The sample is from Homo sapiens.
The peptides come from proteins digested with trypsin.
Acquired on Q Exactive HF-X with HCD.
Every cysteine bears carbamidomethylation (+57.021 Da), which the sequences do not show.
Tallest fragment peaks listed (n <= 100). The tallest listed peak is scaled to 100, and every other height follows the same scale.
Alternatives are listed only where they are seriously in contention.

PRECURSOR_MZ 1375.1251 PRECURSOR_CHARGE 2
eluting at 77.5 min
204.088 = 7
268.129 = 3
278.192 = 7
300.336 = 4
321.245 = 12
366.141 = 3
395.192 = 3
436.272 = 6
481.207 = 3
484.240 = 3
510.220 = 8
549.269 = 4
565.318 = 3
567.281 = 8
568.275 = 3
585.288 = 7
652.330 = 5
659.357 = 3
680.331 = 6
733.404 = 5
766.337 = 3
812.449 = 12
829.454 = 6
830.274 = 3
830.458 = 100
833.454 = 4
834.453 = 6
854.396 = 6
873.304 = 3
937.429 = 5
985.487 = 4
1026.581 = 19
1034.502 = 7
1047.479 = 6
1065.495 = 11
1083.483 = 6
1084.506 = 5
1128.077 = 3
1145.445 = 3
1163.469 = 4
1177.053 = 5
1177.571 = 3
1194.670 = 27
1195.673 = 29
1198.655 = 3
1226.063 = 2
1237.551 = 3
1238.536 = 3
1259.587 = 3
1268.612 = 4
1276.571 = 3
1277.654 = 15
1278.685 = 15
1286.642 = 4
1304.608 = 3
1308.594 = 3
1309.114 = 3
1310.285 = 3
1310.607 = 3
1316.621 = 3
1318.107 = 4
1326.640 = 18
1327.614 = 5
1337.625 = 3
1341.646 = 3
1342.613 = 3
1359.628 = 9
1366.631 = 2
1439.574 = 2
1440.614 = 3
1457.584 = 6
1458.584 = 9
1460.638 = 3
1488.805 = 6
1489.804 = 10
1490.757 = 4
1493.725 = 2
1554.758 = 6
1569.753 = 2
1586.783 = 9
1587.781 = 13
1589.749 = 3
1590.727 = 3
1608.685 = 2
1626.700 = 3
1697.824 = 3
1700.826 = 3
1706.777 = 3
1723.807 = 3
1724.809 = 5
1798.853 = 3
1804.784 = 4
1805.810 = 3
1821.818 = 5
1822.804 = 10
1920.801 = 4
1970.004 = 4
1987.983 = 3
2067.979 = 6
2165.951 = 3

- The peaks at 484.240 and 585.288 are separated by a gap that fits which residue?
  Difference 101.048, in line with threonine (T) (residue mass 101.048).

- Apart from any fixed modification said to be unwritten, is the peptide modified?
  Yes, the peptide is modified: phosphorylation on T10, phosphorylation on T14 and a SILAC label on K26.

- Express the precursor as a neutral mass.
  Multiplying (m/z − 1.00728) by 2 gives a neutral mass of 2748.236 Da.

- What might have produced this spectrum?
  #1 TPTPSTPGDT(+79.97)QPNT(+79.97)PAPVPPAEDGIK(+4.03) [0.90]
#2 TPTPST(+79.97)PGDTQPNT(+79.97)PAPVPPAEDGIK(+4.03) [0.05]
Positional isomers that this scan does not fully resolve.

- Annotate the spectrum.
  321.25,y3
395.19,internal PPAE
436.27,y4
484.24,b5
510.22,internal PPAED
565.32,y5
567.28,b6-H2O
585.29,b6
733.40,y7
812.45,y8-H2O
830.46,y8
854.40,b9
937.43,b10-H3PO4
1026.58,y10
1065.50,b11-H3PO4
1145.45,b11-H2O
1163.47,b11
1194.67,y12
1195.67,y12 iso1
1488.81,y15-H3PO4
1489.80,y15-H3PO4 iso1
1569.75,y15-NH3
1586.78,y15
1587.78,y15 iso1
1697.82,y16-NH3
1821.82,b18-H3PO4

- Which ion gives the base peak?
  The peak at m/z 830.458 is y8: the last 8 residues (PPAEDGIK), charge 1+.